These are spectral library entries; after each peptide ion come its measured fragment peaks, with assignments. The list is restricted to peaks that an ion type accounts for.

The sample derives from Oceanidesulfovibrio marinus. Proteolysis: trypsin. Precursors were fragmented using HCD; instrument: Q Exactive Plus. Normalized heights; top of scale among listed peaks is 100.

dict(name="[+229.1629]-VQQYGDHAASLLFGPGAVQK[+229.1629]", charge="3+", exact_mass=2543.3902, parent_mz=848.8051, mz=[110.071, 120.081, 136.076, 209.103, 230.170, 301.243, 329.238, 376.275, 414.759, 443.271, 504.333, 529.266, 564.784, 600.303, 603.402, 634.814, 643.819, 674.440, 691.356, 700.361, 731.464, 756.902, 828.515, 858.951, 885.536, 920.467, 1032.602, 1145.684], intensity=[46, 9, 14, 8, 74, 8, 19, 85, 21, 7, 35, 44, 53, 69, 24, 83, 70, 6, 100, 29, 7, 34, 51, 9, 63, 15, 41, 12], ann=["H immonium", "F immonium", "Y immonium", "HA internal", "whole tag", "a1", "b1", "y1", "y6++", "y7++", "y2", "b7++", "b8++", "b9++", "y3", "b10-H2O++", "b10++", "y4", "b11-H2O++", "b11++", "y5", "b12++", "y6", "b14++", "y7", "b6", "y8", "y9"])
Chance of being right: 0.99

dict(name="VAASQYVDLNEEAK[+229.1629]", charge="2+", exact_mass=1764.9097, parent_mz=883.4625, mz=[101.071, 136.075, 143.081, 143.118, 159.076, 171.113, 198.087, 216.098, 230.113, 230.170, 235.144, 242.150, 263.139, 269.124, 287.135, 292.129, 311.171, 329.182, 358.171, 361.149, 376.275, 378.165, 379.161, 391.197, 439.229, 447.312, 450.198, 457.240, 478.229, 576.355, 592.308, 602.292, 603.275, 620.303, 687.387, 705.397, 719.371, 802.415, 819.441, 834.400, 932.524, 1029.537, 1030.526, 1047.552, 1129.601, 1146.620, 1309.683, 1437.748], intensity=[11, 7, 4, 10, 9, 39, 5, 28, 5, 13, 5, 26, 6, 9, 16, 6, 10, 12, 9, 5, 50, 6, 18, 7, 10, 55, 10, 17, 7, 44, 6, 12, 5, 20, 7, 37, 5, 7, 74, 5, 42, 6, 8, 100, 6, 66, 42, 5], ann=["Q immonium", "Y immonium", "AA internal", "a2", "AS internal", "b2", "SQ-H2O internal", "SQ internal", "AAS internal", "whole tag", "YV-CO internal", "b3", "YV internal", "ASQ-H2O internal", "ASQ internal", "QY internal", "b4-H2O", "b4", "AASQ internal", "SQY-H2O internal", "y1", "YVD internal", "SQY internal", "QYV internal", "b5-H2O", "y2", "ASQY internal", "b5", "SQYV internal", "y3", "a6", "b6-H2O", "b6-NH3", "b6", "y4-H2O", "y4", "b7", "y5-NH3", "y5", "b8", "y6", "y7-H2O", "y7-NH3", "y7", "y8-NH3", "y8", "y9", "y10"])
Chance of being right: 0.99

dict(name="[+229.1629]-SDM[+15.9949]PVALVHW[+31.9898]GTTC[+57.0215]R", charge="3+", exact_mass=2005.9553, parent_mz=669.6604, mz=[110.071, 175.119, 230.170, 432.228, 475.201, 524.736, 579.264, 594.266, 648.321, 648.658, 782.421, 795.311, 812.334, 846.421, 895.504, 949.394, 959.508, 994.577, 1048.458, 1232.588], intensity=[65, 48, 100, 19, 47, 11, 37, 30, 54, 80, 24, 12, 32, 27, 18, 55, 14, 13, 19, 11], ann=["H immonium", "y1", "whole tag", "b2", "y7++", "y8++", "b3", "y5", "p-CH4SO+++", "p-CH4SO+++ isotope", "b6-CH4SO", "y6-NH3", "y6", "b6", "b7-CH4SO", "y7", "b7", "b8-CH4SO", "y8", "y10"])
Chance of being right: 0.90

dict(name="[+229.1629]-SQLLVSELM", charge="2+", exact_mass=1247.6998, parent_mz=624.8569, mz=[102.055, 150.058, 230.170, 263.142, 445.260, 530.349, 558.344, 671.429, 770.498, 839.518, 857.537, 968.559, 986.573], intensity=[15, 20, 30, 24, 8, 100, 44, 57, 26, 11, 7, 11, 25], ann=["E immonium", "y1", "whole tag", "y2", "b2", "a3", "b3", "b4", "b5", "b6-H2O", "b6", "b7-H2O", "b7"])
Chance of being right: 0.99